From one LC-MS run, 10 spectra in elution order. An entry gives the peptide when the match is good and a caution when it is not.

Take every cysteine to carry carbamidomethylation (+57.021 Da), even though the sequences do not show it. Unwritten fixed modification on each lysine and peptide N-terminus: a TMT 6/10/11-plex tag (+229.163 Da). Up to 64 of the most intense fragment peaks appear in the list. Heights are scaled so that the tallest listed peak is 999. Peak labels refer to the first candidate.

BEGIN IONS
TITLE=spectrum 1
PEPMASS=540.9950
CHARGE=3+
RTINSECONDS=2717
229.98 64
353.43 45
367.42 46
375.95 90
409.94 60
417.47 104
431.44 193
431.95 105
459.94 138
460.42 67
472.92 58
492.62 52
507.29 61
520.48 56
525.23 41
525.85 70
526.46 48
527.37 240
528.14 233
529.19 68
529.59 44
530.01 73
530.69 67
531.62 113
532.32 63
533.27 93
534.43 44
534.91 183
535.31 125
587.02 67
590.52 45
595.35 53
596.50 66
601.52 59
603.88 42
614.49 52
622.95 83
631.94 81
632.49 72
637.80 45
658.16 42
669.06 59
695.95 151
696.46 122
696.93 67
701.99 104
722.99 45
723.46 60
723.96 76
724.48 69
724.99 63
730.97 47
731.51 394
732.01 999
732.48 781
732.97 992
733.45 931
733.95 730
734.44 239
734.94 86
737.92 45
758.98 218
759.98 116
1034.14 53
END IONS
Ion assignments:
y1 +K: 375.95
y3 +YY: 701.99
y4 +G: 758.98
y6 +FQ: 1034.14
b1 +K: 587.02
b3 2+ +FQ: 431.44
b4 2+ +G: 459.94
b6 2+ +YY: 622.95
b5-NH3 2+ or b5-H2O 2+: 533.27
p-H2O 3+: 534.91
y4 iso1: 759.98
Rank 1: KFQGYYK
Match probability: 80%

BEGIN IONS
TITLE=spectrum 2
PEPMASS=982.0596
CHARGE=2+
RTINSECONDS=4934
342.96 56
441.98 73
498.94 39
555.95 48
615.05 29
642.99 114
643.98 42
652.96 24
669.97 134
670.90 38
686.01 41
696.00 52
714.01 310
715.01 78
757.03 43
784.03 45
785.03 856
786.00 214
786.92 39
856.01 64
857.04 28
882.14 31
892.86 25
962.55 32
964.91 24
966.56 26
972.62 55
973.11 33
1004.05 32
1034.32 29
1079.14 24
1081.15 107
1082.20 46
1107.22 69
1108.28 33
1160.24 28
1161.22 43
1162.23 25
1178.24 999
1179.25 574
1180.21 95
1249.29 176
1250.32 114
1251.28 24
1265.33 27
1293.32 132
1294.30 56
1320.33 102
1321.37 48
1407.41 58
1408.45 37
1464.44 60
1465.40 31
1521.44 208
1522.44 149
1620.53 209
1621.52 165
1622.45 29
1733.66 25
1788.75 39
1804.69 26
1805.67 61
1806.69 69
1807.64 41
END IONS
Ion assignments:
y5: 669.97
y6 +W: 856.01
y9 +PGA: 1081.15
y10 +P: 1178.24
y11 +A: 1249.29
y12 +A: 1320.33
y13 +S: 1407.41
y14 +G: 1464.44
y15 +G: 1521.44
y16 +V: 1620.53
b1 +I: 342.96
b2 +V: 441.98
b3 +G: 498.94
b5 +GS: 642.99
b6 +A: 714.01
b7 +A: 785.03
b8 +P: 882.14
b11 +PGA: 1107.22
b12 +W: 1293.32
b16: 1788.75
y5-NH3: 652.96
y10-H2O: 1160.24
y10-NH3: 1161.22
b6-H2O: 696.00
a5: 615.05
a6: 686.01
a7: 757.03
a12: 1265.33
b5 iso1: 643.98
y5 iso1: 670.90
b6 iso1: 715.01
b7 iso1: 786.00
y6 iso1: 857.04
y9 iso1: 1082.20
b11 iso1: 1108.28
y10-NH3 iso1: 1162.23
y10 iso1: 1179.25
y11 iso1: 1250.32
b12 iso1: 1294.30
y12 iso1: 1321.37
y13 iso1: 1408.45
y14 iso1: 1465.40
y15 iso1: 1522.44
y16 iso1: 1621.52
Rank 1: IVGGSAAPPGAWPWLVR
Match probability: 99%
PTMs: only the fixed ones
Precursor error: +0.2 ppm
Matched intensity: 88%

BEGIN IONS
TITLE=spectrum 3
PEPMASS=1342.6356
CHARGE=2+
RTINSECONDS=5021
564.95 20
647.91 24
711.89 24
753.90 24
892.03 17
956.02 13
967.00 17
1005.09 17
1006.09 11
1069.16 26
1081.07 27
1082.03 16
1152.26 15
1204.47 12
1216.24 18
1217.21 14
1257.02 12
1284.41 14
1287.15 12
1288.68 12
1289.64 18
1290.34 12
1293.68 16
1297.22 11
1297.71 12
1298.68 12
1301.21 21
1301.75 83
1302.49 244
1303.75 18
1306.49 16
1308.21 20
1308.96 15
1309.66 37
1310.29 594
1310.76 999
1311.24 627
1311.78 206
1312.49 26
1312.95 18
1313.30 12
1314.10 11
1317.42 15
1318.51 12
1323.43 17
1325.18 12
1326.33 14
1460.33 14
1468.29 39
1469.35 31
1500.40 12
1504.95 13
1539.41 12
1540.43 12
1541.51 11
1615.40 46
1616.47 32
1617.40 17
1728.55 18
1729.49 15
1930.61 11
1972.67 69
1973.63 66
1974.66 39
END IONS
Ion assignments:
y6: 753.90
y9 +NNV: 1081.07
y11 +NI: 1308.21
y12 +C: 1468.29
y13 +F: 1615.40
y16 +PFL: 1972.67
b4: 711.89
b7 +PFL: 1069.16
b14: 1930.61
y9 iso1: 1082.03
y12 iso1: 1469.35
y13 iso1: 1616.47
y16 iso1: 1973.63
Rank 1: FSTM[+15.9949]PFLFCNINNVCNFASR
Match probability: 90%
PTMs: oxidation on M4
Precursor error: +0.7 ppm
Matched intensity: 11%

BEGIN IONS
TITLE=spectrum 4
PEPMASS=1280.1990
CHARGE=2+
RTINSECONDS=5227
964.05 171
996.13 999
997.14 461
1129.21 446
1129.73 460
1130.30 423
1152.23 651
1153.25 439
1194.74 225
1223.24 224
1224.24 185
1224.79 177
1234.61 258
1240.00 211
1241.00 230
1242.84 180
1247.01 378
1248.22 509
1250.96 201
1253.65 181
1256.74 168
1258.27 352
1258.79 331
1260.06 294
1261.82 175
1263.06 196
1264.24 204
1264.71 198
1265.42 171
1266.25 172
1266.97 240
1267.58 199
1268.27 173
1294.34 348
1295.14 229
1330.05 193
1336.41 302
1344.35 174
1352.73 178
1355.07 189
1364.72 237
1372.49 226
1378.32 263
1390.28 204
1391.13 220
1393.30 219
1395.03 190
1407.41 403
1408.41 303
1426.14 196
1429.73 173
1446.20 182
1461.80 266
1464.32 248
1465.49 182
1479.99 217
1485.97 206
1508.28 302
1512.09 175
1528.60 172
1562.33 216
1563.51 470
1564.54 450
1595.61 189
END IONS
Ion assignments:
y8: 996.13
y10 +GV: 1152.23
y11 +I: 1265.42
y12 +A: 1336.41
y14 +CV: 1595.61
b9: 1223.24
b10 +A: 1294.34
b11 +I: 1407.41
b13 +GV: 1563.51
y8 iso1: 997.14
y10 iso1: 1153.25
b9 iso1: 1224.24
y11 iso1: 1266.25
b11 iso1: 1408.41
b13 iso1: 1564.54
Rank 1: GQTVTFTCVAIGVPTPIINWR
Match probability: 85%
PTMs: only the fixed ones
Precursor error: -1.9 ppm
Matched intensity: 33%

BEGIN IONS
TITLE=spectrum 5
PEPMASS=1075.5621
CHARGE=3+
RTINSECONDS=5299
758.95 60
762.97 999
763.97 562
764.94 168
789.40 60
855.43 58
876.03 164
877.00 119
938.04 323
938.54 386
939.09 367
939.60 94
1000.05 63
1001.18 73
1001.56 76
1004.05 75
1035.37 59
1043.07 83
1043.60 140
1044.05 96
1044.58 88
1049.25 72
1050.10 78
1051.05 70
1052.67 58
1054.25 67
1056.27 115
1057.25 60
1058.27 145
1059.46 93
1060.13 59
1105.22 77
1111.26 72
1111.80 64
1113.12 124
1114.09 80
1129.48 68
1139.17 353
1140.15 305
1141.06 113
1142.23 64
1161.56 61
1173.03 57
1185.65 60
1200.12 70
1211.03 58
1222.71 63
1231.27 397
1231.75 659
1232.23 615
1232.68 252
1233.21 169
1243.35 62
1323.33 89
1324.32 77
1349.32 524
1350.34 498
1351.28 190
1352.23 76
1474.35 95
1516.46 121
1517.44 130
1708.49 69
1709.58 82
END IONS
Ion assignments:
y6: 762.97
y7 +I: 876.03
y9 +TQ: 1105.22
y13: 1516.46
y16 2+ +PMM: 938.54
y18 2+ +PI: 1043.60
y20 2+ +TA: 1129.48
b8: 1139.17
b10 +PI: 1349.32
b13 +PMM: 1708.49
b17 2+: 1060.13
b20 2+ +TQI: 1231.75
b7-H2O: 1050.10
y6 iso1: 763.97
y7 iso1: 877.00
b8 iso1: 1140.15
b10 iso1: 1350.34
b13 iso1: 1709.58
Rank 1: SYWLSTTAPIPMMPVSQTQIPQYISR
Match probability: 90%
PTMs: only the fixed ones
Precursor error: +1.0 ppm
Matched intensity: 49%

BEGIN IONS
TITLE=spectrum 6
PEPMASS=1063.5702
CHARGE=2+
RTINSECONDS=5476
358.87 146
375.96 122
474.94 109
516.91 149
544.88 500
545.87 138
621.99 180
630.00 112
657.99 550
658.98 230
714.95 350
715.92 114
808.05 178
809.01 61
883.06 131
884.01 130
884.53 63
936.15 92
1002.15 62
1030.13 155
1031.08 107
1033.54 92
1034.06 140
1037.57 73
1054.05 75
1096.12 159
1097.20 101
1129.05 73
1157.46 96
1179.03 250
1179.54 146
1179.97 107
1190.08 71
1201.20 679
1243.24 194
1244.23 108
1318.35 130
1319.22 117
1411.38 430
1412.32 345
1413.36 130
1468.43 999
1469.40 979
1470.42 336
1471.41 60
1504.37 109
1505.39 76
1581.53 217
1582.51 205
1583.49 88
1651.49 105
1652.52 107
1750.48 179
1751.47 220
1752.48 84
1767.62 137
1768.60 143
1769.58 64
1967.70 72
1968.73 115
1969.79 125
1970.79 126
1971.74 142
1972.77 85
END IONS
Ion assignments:
y1 +K: 375.96
y2 +V: 474.94
y3 +F: 621.99
y4 +W: 808.05
y5 +Q: 936.15
y6 +C: 1096.12
y7 +F: 1243.24
y9 +PA: 1411.38
y10 +G: 1468.43
y11 +I: 1581.53
y12 +W: 1767.62
y12 2+: 884.53
b1 +E: 358.87
b2 +W: 544.88
b3 +I: 657.99
b4 +G: 714.95
b6 +PA: 883.06
b7 +F: 1030.13
b9 +CQ: 1318.35
b10 +W: 1504.37
b11 +F: 1651.49
b12 +V: 1750.48
a2: 516.91
a3: 630.00
a7: 1002.15
b2 iso1: 545.87
b3 iso1: 658.98
b4 iso1: 715.92
y4 iso1: 809.01
b7 iso1: 1031.08
y6 iso1: 1097.20
y7 iso1: 1244.23
b9 iso1: 1319.22
y9 iso1: 1412.32
y10 iso1: 1469.40
b10 iso1: 1505.39
y11 iso1: 1582.51
b11 iso1: 1652.52
b12 iso1: 1751.47
y12 iso1: 1768.60
Rank 1: EWIGPAFCQWFVK
Match probability: 99%
PTMs: only the fixed ones
Precursor error: +1.6 ppm
Matched intensity: 72%

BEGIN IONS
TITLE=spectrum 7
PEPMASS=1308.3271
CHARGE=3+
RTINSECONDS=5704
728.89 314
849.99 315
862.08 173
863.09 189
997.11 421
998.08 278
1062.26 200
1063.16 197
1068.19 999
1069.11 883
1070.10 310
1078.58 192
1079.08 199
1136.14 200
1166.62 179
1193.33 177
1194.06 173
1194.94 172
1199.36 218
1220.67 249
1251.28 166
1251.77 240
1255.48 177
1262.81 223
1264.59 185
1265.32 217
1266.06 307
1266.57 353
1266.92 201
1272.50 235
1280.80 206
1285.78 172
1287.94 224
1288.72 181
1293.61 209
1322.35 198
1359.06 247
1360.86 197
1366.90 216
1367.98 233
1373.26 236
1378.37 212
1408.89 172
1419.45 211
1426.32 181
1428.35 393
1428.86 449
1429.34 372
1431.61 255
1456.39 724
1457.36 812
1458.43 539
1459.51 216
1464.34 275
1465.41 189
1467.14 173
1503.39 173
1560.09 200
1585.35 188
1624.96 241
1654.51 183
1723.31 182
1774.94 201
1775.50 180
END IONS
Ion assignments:
y5: 862.08
y7 +SL: 1062.26
y8 +H: 1199.36
y10 +PC: 1456.39
y10 2+: 728.89
y16 2+: 1078.58
y17 2+ +D: 1136.14
y18 2+ +D: 1193.33
y22 2+: 1428.35
b5: 849.99
b6 +F: 997.11
b7 +A: 1068.19
b6 iso1: 998.08
y10 iso1: 1457.36
Rank 1: FLCSLFAPVCLDDLDETIQPCHSLCVQVK
Match probability: 90%
PTMs: only the fixed ones
Precursor error: +1.3 ppm
Matched intensity: 31%

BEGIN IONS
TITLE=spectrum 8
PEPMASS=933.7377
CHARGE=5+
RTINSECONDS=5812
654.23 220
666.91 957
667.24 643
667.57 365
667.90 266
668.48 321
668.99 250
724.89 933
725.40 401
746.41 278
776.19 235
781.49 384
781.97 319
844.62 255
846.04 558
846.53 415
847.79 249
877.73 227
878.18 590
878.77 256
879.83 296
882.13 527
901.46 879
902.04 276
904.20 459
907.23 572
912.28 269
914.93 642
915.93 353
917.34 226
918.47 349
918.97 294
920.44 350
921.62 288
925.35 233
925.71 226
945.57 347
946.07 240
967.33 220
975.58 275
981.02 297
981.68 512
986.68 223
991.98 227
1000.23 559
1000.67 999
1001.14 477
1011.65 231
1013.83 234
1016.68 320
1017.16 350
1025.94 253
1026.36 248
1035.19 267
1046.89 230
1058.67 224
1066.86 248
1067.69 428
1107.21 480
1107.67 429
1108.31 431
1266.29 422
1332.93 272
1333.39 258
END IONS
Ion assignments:
y20 2+: 1266.29
y20 3+: 844.62
y22 3+ +AT: 902.04
y23 3+ +A: 925.71
y26 3+ +EAQ: 1035.19
b13 2+: 781.97
b14 2+ +E: 846.53
b15 2+ +A: 882.13
b16 2+ +Q: 946.07
b17 2+ +A: 981.68
b18 2+ +A: 1017.16
b19 2+ +T: 1067.69
b24 2+: 1333.39
Rank 1: IGLVRPGTALELLEAQAATGFIVDPVSNLRLPVEEAYKR
Match probability: 90%
PTMs: only the fixed ones
Precursor error: +1.1 ppm
Matched intensity: 19%

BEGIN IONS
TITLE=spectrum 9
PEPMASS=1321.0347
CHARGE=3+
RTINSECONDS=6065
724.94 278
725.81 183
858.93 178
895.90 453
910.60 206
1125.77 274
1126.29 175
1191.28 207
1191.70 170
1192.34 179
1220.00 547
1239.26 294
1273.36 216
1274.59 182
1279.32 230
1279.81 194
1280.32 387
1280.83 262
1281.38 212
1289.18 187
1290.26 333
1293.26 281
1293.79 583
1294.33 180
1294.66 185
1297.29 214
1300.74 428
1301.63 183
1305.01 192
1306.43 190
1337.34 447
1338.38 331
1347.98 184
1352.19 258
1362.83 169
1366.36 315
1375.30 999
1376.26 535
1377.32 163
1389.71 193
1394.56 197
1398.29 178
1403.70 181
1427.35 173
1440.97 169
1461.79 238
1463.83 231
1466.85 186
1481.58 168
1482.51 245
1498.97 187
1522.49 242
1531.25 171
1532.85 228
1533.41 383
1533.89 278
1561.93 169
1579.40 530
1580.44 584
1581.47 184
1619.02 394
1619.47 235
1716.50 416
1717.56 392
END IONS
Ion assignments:
y3 +WYK: 724.94
y9: 1375.30
y10 +F: 1522.49
y11 +G: 1579.40
y12 +H: 1716.50
y26 2+: 1533.41
b10: 1337.34
b11 +G: 1394.56
b12 +S: 1481.58
b15 2+ +PEI: 910.60
b20 2+: 1191.28
b21 2+ +G: 1220.00
b22 2+ +F: 1293.79
b28 2+: 1619.02
b10 iso1: 1338.38
y9 iso1: 1376.26
y11 iso1: 1580.44
y12 iso1: 1717.56
Rank 1: IFYQDSVGVVGSPEIVVLLHGFPTSSYDWYK
Match probability: 90%
PTMs: only the fixed ones
Precursor error: +1.7 ppm
Matched intensity: 42%

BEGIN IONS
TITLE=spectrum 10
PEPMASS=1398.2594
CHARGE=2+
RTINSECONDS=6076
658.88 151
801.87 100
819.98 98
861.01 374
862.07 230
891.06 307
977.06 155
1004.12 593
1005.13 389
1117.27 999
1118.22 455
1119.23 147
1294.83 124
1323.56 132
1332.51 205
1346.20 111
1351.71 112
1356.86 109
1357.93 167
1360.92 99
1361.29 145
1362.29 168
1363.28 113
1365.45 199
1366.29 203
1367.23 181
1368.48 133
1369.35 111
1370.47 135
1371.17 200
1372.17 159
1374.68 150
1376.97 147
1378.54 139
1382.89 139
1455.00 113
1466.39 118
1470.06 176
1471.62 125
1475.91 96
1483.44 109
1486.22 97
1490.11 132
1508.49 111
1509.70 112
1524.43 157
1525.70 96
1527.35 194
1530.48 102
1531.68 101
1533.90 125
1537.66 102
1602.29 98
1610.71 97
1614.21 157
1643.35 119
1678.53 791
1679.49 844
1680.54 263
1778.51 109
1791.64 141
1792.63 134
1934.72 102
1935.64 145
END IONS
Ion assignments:
y5: 861.01
y10: 1466.39
y12 +PD: 1678.53
y13 +L: 1791.64
b5: 819.98
b6 +A: 891.06
b7 +L: 1004.12
b8 +L: 1117.27
b15: 1934.72
y5 iso1: 862.07
b7 iso1: 1005.13
b8 iso1: 1118.22
y12 iso1: 1679.49
y13 iso1: 1792.63
b15 iso1: 1935.64
Rank 1: FVASWALLPDVVYEDTTPWK
Match probability: 90%
PTMs: only the fixed ones
Precursor error: +2.0 ppm
Matched intensity: 46%

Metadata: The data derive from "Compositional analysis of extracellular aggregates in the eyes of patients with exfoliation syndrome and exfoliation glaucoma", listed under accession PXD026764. The sample was sourced from Homo sapiens. Digestion protease: trypsin. Fragmentation: CID; instrument: Orbitrap Fusion. Low-resolution MS/MS; allow 0.5 m/z on fragment masses.